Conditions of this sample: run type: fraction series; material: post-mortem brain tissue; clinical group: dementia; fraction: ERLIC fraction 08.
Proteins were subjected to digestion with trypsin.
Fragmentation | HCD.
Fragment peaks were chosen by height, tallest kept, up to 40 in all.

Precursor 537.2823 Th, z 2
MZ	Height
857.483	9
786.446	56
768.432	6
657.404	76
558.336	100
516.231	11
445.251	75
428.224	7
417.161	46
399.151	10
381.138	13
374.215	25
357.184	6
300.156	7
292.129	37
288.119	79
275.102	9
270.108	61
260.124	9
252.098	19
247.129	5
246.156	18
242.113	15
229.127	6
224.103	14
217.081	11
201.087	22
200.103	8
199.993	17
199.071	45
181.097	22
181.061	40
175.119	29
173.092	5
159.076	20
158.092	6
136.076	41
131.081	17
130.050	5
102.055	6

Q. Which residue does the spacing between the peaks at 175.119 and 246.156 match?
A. The step is 71.037; alanine (A) has residue mass 71.037 and matches it.

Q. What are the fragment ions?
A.
175.119 y1 +R
246.156 y2 +A
374.215 y3 +Q
445.251 y4 +A
558.336 y5 +I
657.404 y6 +V
786.446 y7 +E
857.483 y8 +A
130.050 b1 +[Acetyl]-S
217.081 b2 +S
288.119 b3 +A
417.161 b4 +E
516.231 b5 +V
158.092 y1-17
229.127 y2-17
428.224 y4-17
768.432 y7-18
199.071 b2-18
270.108 b3-18
399.151 b4-18
102.055 a1
260.124 a3
131.081 SA-28 internal
159.076 SA internal
173.092 AE-28 internal
200.103 AQ internal
201.087 AE internal
300.156 AEV internal

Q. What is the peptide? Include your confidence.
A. [Acetyl]-SSAEVIAQAR [99%]